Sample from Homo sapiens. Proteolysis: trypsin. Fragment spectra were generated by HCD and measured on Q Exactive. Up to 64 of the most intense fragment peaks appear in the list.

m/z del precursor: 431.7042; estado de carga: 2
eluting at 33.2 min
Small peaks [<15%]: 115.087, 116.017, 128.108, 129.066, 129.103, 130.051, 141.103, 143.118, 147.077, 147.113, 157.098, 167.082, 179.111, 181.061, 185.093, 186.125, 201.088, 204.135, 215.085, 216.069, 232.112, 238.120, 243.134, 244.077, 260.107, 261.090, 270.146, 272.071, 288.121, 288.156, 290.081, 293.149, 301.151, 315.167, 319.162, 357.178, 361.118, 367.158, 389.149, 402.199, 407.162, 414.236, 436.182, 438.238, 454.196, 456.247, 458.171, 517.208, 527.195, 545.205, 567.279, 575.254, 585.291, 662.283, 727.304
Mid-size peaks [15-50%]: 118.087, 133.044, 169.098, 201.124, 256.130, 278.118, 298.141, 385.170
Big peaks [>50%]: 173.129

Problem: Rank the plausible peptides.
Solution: SLSPAEC(cam)V
How sure: confident, 98%

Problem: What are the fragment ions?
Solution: {"y1": 118.087, "C(cam) immonium": 133.044, "int(PA-CO)": 141.103, "int(SP-CO)": 157.098, "int(SP-H2O)": 167.082, "int(PA)": 169.098, "a2": 173.129, "int(SP)": 185.093, "int(AE)": 201.088, "b2": 201.124, "int(SPA-H2O)": 238.120, "int(SPA)": 256.130, "y2-H2O": 260.107, "b3-H2O": 270.146, "int(EC(cam)-H2O)": 272.071, "y2": 278.118, "b3": 288.156, "int(EC(cam))": 290.081, "int(PAE)": 298.141, "int(AEC(cam))": 361.118, "y3-H2O": 389.149, "y3": 407.162, "b5-H2O": 438.238, "b5": 456.247, "int(PAEC(cam))": 458.171, "b6-H2O": 567.279, "y5": 575.254, "b6": 585.291, "y6": 662.283, "b7-H2O": 727.304}